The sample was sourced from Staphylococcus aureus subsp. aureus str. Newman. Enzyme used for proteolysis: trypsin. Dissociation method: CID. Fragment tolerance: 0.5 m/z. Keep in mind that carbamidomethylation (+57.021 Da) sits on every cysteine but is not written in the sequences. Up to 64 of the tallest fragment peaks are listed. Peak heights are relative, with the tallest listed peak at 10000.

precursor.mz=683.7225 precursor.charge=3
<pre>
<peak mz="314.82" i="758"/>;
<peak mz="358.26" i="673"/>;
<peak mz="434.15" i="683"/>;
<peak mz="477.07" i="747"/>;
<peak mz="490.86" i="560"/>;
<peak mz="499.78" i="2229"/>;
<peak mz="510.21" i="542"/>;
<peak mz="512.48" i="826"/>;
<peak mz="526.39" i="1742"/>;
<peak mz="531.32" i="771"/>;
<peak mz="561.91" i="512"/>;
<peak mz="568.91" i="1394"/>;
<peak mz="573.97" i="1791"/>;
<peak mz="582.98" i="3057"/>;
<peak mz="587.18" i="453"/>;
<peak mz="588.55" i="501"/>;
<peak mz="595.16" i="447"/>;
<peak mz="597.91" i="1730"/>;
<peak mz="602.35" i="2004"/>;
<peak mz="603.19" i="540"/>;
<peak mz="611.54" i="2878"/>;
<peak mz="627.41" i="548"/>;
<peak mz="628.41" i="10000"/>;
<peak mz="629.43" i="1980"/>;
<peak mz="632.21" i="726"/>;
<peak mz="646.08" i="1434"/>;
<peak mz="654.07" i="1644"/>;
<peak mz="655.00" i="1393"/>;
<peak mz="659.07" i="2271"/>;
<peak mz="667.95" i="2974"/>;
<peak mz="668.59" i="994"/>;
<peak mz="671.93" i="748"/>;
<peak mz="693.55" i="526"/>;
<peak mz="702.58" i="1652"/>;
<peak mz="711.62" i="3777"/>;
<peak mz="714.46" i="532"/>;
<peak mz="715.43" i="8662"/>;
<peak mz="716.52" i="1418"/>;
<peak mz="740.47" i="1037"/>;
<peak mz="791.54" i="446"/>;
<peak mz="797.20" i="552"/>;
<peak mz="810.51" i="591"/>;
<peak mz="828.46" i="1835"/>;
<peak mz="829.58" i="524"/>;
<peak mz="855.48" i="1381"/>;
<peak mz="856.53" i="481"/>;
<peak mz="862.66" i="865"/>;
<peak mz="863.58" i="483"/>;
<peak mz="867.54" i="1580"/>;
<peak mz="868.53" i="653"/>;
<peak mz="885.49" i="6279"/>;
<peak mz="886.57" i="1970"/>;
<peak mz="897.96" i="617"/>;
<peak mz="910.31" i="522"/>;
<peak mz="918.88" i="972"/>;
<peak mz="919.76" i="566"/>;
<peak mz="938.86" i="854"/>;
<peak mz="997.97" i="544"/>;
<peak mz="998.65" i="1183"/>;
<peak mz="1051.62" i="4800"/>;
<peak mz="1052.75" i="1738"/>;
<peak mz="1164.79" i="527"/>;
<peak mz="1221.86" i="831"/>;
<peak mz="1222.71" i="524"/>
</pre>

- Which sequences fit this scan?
  1. IFK[Label:13C(6)15N(2)]ETIDPVIGLSPFQAR[Label:13C(6)15N(4)]: high, 99%

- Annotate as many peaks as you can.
  358.26: y6^2+, 490.86: y9-H2O^2+, 499.78: y9^2+, 526.39: b4, 531.32: y4, 573.97: b10-H2O^2+, 582.98: b10^2+, 597.91: y11^2+, 602.35: b11-H2O^2+, 611.54: b11^2+, 627.41: b5, 628.41: y5, 629.43: y5 isotope, 646.08: y17^3+, 659.07: b12-H2O^2+, 667.95: b12^2+, 702.58: b13-H2O^2+, 711.62: b13^2+, 715.43: y6, 716.52: y6 isotope, 740.47: b6, 810.51: y7-H2O, 828.46: y7, 829.58: y7 isotope, 855.48: b7, 856.53: b7 isotope, 867.54: y8-H2O, 885.49: y8, 886.57: y8 isotope, 998.65: y9, 1051.62: b9, 1052.75: b9 isotope, 1164.79: b10, 1221.86: b11, 1222.71: b11 isotope

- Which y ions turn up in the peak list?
  y4, y5, y6, y7, y8, y9, y11 and y17.

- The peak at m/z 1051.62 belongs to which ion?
  That's b9 at m/z 1051.62, in other words the first 9 residues (IFKETIDPV), charge 1+.

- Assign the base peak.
  m/z 628.41 is labelled y5, which refers to the last 5 residues (PFQAR), charge 1+.

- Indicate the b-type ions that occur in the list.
  b4, b5, b6, b7, b9, b10, b11, b12 and b13.